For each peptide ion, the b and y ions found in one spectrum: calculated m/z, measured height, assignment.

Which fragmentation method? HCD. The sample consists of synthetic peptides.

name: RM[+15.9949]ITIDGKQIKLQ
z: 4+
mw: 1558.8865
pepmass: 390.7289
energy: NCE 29
mz_array: [147.0764, 152.5755, 259.6414, 260.1605, 304.1438, 379.2502, 388.2554, 407.7609, 417.2278, 465.2744, 501.3395, 518.2755, 521.8164, 572.3402, 628.8823, 629.3981, 707.4160, 814.5145, 929.5414]
intensity_array: [850, 89, 567, 253, 760, 89, 313, 447, 507, 999, 283, 447, 477, 179, 45, 298, 45, 104, 119]
label: ["y1", "b2^2", "b4^2", "y2", "b2", "y6^2", "y3", "y7^2", "b3", "y8^2", "y4", "b4", "y9^2", "y10^2", "y11^2", "y5", "b12^2", "y7", "y8"]

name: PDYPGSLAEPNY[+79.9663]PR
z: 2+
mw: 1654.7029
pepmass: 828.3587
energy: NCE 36
mz_array: [175.1190, 213.0870, 272.1717, 376.1503, 515.2014, 530.2245, 617.2566, 629.2443, 640.7872, 722.3188, 726.2971, 855.3397, 926.3768, 1039.4608, 1126.4929, 1183.5143, 1280.5671, 1558.6573]
intensity_array: [50, 989, 130, 210, 50, 10, 30, 40, 100, 30, 999, 60, 450, 180, 130, 260, 390, 20]
label: ["y1", "b2", "y2", "b3", "y3", "b5", "b6", "y4", "y11^2", "y12^2", "y5", "y6", "y7", "y8", "y9", "y10", "y11", "y13"]

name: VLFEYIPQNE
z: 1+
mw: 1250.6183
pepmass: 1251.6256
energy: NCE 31
mz_array: [148.0604, 213.1598, 262.1034, 360.2282, 390.1619, 487.2147, 489.2708, 600.2988, 652.3341, 765.4182]
intensity_array: [20, 160, 110, 120, 50, 999, 190, 80, 150, 20]
label: ["y1", "b2", "y2", "b3", "y3", "y4", "b4", "y5", "b5", "b6"]

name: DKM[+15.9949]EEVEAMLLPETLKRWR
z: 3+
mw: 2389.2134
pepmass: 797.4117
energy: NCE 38
mz_array: [175.1190, 244.1292, 361.1983, 391.1646, 430.2667, 517.2994, 540.2228, 543.3143, 599.8564, 656.3984, 721.9186, 757.4372, 821.9585, 859.5261, 871.4927, 936.0140, 1000.5353, 1085.6215]
intensity_array: [999, 370, 130, 60, 170, 50, 70, 420, 140, 80, 210, 390, 569, 100, 509, 470, 470, 400]
label: ["y1", "b2", "y2", "b3", "y6^2", "y3", "b9^2", "y8^2", "y9^2", "y10^2", "y11^2", "y12^2", "y13^2", "y6", "y14^2", "y15^2", "y16^2", "y8"]

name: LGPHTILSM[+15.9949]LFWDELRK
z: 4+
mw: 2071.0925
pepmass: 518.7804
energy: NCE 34
mz_array: [147.1128, 171.1128, 273.1739, 303.2139, 330.6874, 405.2245, 410.2398, 416.2980, 423.7271, 483.7575, 497.2613, 506.2722, 545.3406, 553.8033, 619.3562, 653.6768, 660.3675, 670.8370, 727.3790, 732.4403, 783.9211, 819.4723, 834.4449, 846.4468, 966.5077, 993.5153, 1079.5918, 1106.5994]
intensity_array: [70, 120, 50, 50, 30, 50, 30, 150, 180, 80, 260, 130, 310, 200, 340, 50, 699, 200, 60, 110, 20, 50, 30, 999, 100, 450, 40, 170]
label: ["y1", "b2", "y4^2", "y2", "y5^2", "b4", "b8^2", "y3", "y6^2", "b9^2", "y7^2", "b5", "y4", "y8^2", "b6", "y16^3", "y5", "y10^2", "y11^2", "b7", "y12^2", "b8", "y13^2", "y6", "b9", "y7", "b10", "y8"]

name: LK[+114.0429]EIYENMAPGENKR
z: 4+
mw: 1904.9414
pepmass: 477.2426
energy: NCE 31
mz_array: [175.1190, 209.1321, 243.1396, 302.1641, 303.2139, 350.6905, 356.2292, 386.2090, 417.2568, 436.8716, 445.7345, 451.7293, 485.2718, 508.7507, 546.2994, 573.2720, 598.3559, 603.3209, 654.8037, 700.3737, 761.4192, 771.4108, 890.4618, 902.4512, 1004.5048, 1016.4942]
intensity_array: [70, 10, 30, 40, 20, 979, 60, 320, 60, 10, 10, 110, 250, 160, 40, 100, 330, 280, 40, 999, 150, 200, 50, 30, 20, 10]
label: ["y1", "y3^2", "b3^2", "y5^2", "y2", "y6^2", "b2", "y7^2", "y3", "y11^3", "b6^2", "y8^2", "b3", "y9^2", "y4", "y10^2", "b4", "y5", "y11^2", "y6", "b5", "y7", "b6", "y8", "b7", "y9"]

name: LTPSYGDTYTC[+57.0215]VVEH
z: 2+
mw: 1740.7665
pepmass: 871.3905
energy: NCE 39
mz_array: [156.0768, 215.1390, 285.1194, 384.1878, 483.2562, 643.2868, 744.3345, 907.3978, 1008.4455, 1123.4724, 1180.4939, 1343.5573, 1430.5892]
intensity_array: [999, 100, 320, 290, 90, 110, 110, 40, 50, 20, 60, 20, 30]
label: ["y1", "b2", "y2", "y3", "y4", "y5", "y6", "y7", "y8", "y9", "y10", "y11", "y12"]

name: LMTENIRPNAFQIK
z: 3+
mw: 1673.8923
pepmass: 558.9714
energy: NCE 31
mz_array: [147.1128, 245.1318, 260.1969, 346.1795, 388.2554, 487.2825, 535.3239, 543.8246, 600.8460, 665.3673, 715.8912, 781.4114, 817.4567]
intensity_array: [80, 100, 70, 20, 20, 30, 20, 30, 130, 140, 999, 290, 40]
label: ["y1", "b2", "y2", "b3", "y3", "y8^2", "y4", "y9^2", "y10^2", "y11^2", "y12^2", "y13^2", "y7"]